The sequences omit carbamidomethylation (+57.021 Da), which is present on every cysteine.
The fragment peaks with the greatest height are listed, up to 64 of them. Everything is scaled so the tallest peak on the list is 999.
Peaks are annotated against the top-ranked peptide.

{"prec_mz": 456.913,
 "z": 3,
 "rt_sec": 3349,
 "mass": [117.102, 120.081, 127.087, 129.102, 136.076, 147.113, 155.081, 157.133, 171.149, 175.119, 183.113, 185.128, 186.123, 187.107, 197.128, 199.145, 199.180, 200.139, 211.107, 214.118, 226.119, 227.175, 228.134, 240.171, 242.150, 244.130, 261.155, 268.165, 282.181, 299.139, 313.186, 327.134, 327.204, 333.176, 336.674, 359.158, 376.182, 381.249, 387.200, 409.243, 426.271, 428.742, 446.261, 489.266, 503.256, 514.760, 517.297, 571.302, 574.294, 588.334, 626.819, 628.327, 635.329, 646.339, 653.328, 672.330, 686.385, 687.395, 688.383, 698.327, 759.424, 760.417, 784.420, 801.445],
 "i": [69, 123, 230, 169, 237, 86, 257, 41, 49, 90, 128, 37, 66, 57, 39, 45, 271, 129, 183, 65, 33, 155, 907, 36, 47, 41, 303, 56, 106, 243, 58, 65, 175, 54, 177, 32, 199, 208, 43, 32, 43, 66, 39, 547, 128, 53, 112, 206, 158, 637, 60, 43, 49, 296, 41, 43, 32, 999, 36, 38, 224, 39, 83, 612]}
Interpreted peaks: 175.119 is y1 +R, 336.674 is y5(2+), 514.760 is y8(2+) +QLD, 571.302 is y9(2+) +I, 635.329 is y10(2+) +Q, 228.134 is b2 +VQ, 626.819 is y10-17(2+), 211.107 is b2-17, 200.139 is a2
Interpretation: VQIQLDPDRER, high, 99%
Modified residues: none
Molecular formula: C57H97N19O20
Monoisotopic mass: 1367.7157 Da
Bond coverage: 5 of 10
Observed mass: 1367.717 Da
Order not shown by the fragments: Q4-D6, P7-E10
Probably co-isolated: GPIEALGEK, 2+, precursor 457.25. Ions: 147.113 is y1, 155.081 is b2, 268.165 is b3, 333.176 is y3, 446.261 is y4, 517.297 is y5, 646.339 is y6, 759.424 is y7

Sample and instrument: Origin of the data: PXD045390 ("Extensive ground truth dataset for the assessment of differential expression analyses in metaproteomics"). Proteins were proteolysed with trypsin. The peptide ions were fragmented by HCD; the mass spectrometer was Orbitrap Exploris 480.